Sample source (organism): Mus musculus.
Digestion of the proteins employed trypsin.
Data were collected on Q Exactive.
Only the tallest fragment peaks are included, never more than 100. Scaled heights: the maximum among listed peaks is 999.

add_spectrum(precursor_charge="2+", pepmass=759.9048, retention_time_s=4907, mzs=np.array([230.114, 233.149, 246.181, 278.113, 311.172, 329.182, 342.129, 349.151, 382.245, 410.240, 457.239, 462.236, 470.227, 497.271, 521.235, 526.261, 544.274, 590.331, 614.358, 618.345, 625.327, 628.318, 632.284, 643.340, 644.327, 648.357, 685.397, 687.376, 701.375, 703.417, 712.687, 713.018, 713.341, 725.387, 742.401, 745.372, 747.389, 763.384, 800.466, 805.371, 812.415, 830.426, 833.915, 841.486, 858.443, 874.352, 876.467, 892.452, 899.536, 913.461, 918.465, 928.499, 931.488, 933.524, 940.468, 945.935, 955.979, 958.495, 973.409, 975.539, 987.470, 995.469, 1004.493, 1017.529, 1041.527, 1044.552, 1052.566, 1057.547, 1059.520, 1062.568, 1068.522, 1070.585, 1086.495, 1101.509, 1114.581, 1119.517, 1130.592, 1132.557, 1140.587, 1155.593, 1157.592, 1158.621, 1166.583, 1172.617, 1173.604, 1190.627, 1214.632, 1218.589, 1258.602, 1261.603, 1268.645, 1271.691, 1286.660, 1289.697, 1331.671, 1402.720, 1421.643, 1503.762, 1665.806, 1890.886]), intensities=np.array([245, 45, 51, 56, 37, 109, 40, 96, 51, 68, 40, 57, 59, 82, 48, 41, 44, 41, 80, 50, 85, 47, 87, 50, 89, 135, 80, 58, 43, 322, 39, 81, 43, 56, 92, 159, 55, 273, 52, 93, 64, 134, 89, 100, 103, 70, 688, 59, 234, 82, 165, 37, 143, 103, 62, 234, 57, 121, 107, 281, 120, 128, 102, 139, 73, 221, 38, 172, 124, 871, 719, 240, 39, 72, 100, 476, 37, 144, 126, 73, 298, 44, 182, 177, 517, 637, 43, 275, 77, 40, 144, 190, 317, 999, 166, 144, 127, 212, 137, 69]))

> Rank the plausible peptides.
TQVQSVIDKASETL (prob. 99%)

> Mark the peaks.
233.15	y2
648.36	y6
763.38	y7
876.47	y8
975.54	y9
1062.57	y10
1190.63	y11
1289.70	y12
230.11	b2
329.18	b3
457.24	b4
544.27	b5
643.34	b6
1070.59	b10
1286.66	b12
745.37	y7-18
1044.55	y10-18
1172.62	y11-18
1173.60	y11-17
1271.69	y12-18
311.17	b3-18
526.26	b5-18
625.33	b6-18
1052.57	b10-18
1140.59	b11-17
1268.65	b12-18

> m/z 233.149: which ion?
The ion at m/z 233.149 is y2, corresponding to the last 2 residues (TL), charge 1+.

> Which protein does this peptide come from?
Apolipoprotein A-I (Apoa1, Q00623), residues 248 to 261.